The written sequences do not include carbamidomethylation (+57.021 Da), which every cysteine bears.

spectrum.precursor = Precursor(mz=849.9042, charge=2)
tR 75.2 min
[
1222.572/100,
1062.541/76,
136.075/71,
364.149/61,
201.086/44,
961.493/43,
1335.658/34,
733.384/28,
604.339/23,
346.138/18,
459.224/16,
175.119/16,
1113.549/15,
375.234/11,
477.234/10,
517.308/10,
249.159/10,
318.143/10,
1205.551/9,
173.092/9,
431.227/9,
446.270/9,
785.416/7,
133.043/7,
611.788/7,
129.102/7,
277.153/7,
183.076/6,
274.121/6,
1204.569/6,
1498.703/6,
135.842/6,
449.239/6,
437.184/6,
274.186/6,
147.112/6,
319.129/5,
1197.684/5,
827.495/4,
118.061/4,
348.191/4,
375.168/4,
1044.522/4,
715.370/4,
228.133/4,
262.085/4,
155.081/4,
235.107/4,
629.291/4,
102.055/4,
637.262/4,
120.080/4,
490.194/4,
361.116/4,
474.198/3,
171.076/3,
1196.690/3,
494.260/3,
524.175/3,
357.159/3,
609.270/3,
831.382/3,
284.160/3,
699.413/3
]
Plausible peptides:
#1 EAYLCTLDESAATVR, probability 0.99
PTMs: only the fixed ones
Calculated monoisotopic mass: 1697.7931 Da
Precursor error: +0.5 ppm
From protein: Uncharacterized protein (MARPO_0030s0038, A0A2R6X862)
Precursor neutral mass: 1697.794 Da
What each peak is:
102.055 a1
133.043 immonium C(cam)
136.075 immonium Y
173.092 a2
175.119 y1
183.076 b2-18
201.086 b2
235.107 internal AY
249.159 internal YL-28
262.085 internal CT
274.121 internal LC
274.186 y2
277.153 internal YL
346.138 b3-18
348.191 internal AYL
357.159 internal LCT-18
364.149 b3
375.168 internal LCT
375.234 y3
437.184 internal YLC
446.270 y4
449.239 a4
459.224 b4-18
477.234 b4
490.194 internal CTLD
517.308 y5
604.339 y6
609.270 a5
611.788 y11^2+
637.262 b5
715.370 y7-18
733.384 y7
831.382 y8-17
961.493 y9
1044.522 y10-18
1062.541 y10
1204.569 y11-18
1205.551 y11-17
1222.572 y11
1335.658 y12
1498.703 y13

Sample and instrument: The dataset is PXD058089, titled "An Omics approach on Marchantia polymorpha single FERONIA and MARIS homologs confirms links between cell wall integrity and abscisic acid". This one is from Marchantia polymorpha. Sample conditions: run type: fraction series; material: thallus with rhizoids; pooled conditions: Tak-1, Tak-2, Mpfer-1, Mpmri-1; extract: strong cation exchange fractionation; fraction: SCX fraction 5. Proteolysis: trypsin. Acquisition details: instrument Q Exactive Plus, fragmentation HCD.